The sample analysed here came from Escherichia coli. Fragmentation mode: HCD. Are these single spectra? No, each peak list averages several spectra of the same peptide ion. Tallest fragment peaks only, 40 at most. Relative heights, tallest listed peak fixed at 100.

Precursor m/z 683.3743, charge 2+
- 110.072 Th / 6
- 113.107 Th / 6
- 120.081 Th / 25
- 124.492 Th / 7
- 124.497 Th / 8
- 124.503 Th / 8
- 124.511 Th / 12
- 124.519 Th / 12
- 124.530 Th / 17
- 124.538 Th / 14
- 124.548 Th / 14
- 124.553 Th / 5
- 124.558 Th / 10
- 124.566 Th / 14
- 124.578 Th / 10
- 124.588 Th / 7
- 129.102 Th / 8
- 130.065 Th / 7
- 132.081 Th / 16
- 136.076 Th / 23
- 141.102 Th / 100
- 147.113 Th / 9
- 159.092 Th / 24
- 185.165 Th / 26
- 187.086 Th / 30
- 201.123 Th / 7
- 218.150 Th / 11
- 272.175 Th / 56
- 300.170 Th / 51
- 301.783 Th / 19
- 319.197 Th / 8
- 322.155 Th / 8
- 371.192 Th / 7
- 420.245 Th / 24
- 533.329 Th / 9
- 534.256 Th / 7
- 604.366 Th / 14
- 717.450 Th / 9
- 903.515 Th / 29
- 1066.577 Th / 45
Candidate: LWYGEIAITTAK, firm
Share of listed intensity explained: 46%
Bonds covered: 9 of 11
Source protein: Ferric citrate uptake sigma factor regulator FecR (fecR, P23485)
Protein positions: 150-161
Species: Escherichia coli
Residues whose order the peaks leave open: L1-W2, G4-E5
Assignments:
- 110.072 Th / 6 "none"
- 113.107 Th / 6 "none"
- 120.081 Th / 25 "none"
- 124.492 Th / 7 "none"
- 124.497 Th / 8 "none"
- 124.503 Th / 8 "none"
- 124.511 Th / 12 "none"
- 124.519 Th / 12 "none"
- 124.530 Th / 17 "none"
- 124.538 Th / 14 "none"
- 124.548 Th / 14 "none"
- 124.553 Th / 5 "none"
- 124.558 Th / 10 "none"
- 124.566 Th / 14 "none"
- 124.578 Th / 10 "none"
- 124.588 Th / 7 "none"
- 129.102 Th / 8 "y1-H2O"
- 130.065 Th / 7 "none"
- 132.081 Th / 16 "none"
- 136.076 Th / 23 "immonium Y"
- 141.102 Th / 100 "none"
- 147.113 Th / 9 "y1"
- 159.092 Th / 24 "immonium W"
- 185.165 Th / 26 "none"
- 187.086 Th / 30 "none"
- 201.123 Th / 7 "y2-NH3"
- 218.150 Th / 11 "y2"
- 272.175 Th / 56 "a2"
- 300.170 Th / 51 "b2"
- 301.783 Th / 19 "none"
- 319.197 Th / 8 "y3"
- 322.155 Th / 8 "none"
- 371.192 Th / 7 "internal GEIA"
- 420.245 Th / 24 "y4"
- 533.329 Th / 9 "y5"
- 534.256 Th / 7 "none"
- 604.366 Th / 14 "y6"
- 717.450 Th / 9 "y7"
- 903.515 Th / 29 "y9"
- 1066.577 Th / 45 "y10"